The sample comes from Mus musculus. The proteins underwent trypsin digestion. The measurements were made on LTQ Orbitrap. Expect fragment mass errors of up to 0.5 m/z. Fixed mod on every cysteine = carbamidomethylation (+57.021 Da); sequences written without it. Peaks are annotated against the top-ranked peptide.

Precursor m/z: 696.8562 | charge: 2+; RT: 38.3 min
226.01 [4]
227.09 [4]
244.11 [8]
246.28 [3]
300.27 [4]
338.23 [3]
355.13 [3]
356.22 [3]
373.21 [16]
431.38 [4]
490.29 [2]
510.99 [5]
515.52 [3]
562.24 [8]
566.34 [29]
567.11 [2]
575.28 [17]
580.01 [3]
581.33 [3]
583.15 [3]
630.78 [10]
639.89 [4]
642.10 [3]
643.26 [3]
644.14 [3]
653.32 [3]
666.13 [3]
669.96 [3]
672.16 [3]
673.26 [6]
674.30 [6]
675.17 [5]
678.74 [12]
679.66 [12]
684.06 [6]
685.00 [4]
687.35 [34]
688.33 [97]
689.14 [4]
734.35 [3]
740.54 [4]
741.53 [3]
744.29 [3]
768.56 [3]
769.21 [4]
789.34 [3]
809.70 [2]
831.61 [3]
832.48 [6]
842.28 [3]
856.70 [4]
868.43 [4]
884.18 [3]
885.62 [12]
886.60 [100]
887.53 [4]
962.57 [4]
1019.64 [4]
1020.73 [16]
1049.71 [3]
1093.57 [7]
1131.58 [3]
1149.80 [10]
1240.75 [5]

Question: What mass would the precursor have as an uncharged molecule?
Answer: 1391.698 Da; that is (m/z − 1.00728) times 2.

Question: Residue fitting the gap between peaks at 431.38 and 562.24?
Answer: Subtraction gives 130.86, which matches the residue mass of methionine (M) (131.04).

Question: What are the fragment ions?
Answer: 300.27 y2 +FK[Label:13C(6)]; 431.38 y3 +M; 562.24 y4 +M; 886.60 y7 +PVQ; 1020.73 y8 +K[Label:13C(6)]; 1149.80 y9 +E; 575.28 y9^2+; 244.11 b2 +NE; 373.21 b3 +E; 831.61 b7; 962.57 b8 +M; 1093.57 b9 +M; 1240.75 b10 +F; 566.34 y9-H2O^2+; 630.78 y10-H2O^2+; 355.13 b3-H2O; 490.29 b4-NH3; 688.33 precursor-H2O^2+; 887.53 y7 isotope

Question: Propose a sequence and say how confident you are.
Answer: NEEK[Label:13C(6)]PVQMMFK[Label:13C(6)] - 99%

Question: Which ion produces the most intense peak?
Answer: m/z 886.60: y7, the last 7 residues (PVQMMFK), charge 1+.